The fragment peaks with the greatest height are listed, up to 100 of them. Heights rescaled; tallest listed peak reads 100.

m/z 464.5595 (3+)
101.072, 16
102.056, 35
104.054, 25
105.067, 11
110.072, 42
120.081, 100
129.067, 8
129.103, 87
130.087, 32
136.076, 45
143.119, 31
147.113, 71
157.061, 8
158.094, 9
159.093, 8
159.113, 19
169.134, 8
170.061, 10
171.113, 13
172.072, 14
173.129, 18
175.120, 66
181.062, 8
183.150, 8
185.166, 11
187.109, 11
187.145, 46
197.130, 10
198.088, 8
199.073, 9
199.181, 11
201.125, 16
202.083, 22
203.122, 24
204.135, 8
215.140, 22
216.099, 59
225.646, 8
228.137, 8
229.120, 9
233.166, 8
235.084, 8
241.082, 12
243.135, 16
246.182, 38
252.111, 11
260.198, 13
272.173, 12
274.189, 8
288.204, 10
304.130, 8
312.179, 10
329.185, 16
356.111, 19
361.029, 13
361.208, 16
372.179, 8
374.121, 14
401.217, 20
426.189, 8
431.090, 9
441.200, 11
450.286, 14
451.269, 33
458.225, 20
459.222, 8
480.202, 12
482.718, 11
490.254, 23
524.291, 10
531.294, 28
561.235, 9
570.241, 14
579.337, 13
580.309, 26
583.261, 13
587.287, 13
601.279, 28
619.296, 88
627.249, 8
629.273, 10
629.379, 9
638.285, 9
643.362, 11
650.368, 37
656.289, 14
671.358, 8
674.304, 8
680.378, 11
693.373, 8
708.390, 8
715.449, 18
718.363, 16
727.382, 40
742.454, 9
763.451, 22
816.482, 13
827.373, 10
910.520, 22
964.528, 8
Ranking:
1. SQLEESVEEDVK	confident
Modified residues: none
Calculated mass: 1390.6464 Da
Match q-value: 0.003
Protein: Receptor-interacting serine/threonine-protein kinase 1 (RIPK1, Q13546)
Residues: 291-302
Precursor neutral mass: 1390.657 Da
Cleavage: one end was not made by the enzyme
Residues the ladder does not order: S1-Q2, E5-S6
Identified fragments: 147.113 y1 | 246.182 y2 | 361.208 y3 | 490.254 y4 | 619.296 y5 | 718.363 y6 | 216.099 b2 | 329.185 b3 | 458.225 b4 | 674.304 b6 | 129.103 y1-18 | 130.087 y1-17 | 601.279 y5-18 | 198.088 b2-18 | 199.073 b2-17 | 441.200 b4-17 | 570.241 b5-17 | 656.289 b6-18 | 356.111 internal EED-18 | 372.179 internal LEE | 374.121 internal EED | 101.072 immonium Q | 102.056 immonium E

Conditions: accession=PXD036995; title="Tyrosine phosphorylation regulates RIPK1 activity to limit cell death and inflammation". Origin (species): Homo sapiens. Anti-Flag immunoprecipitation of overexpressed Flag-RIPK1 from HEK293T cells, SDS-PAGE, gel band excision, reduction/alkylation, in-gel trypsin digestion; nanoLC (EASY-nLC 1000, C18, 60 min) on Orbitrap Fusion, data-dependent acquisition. Experimental condition: strain: HEK293T; material: cells; genotype: overexpression of Flag-tagged human RIPK1; treatment: anti-Flag pull-down of Flag-RIPK1; extract: anti-Flag immunoprecipitate, in-gel tryptic digest. Proteins were digested with trypsin. Mass spectrometer: Orbitrap Fusion. Fragmentation method: HCD.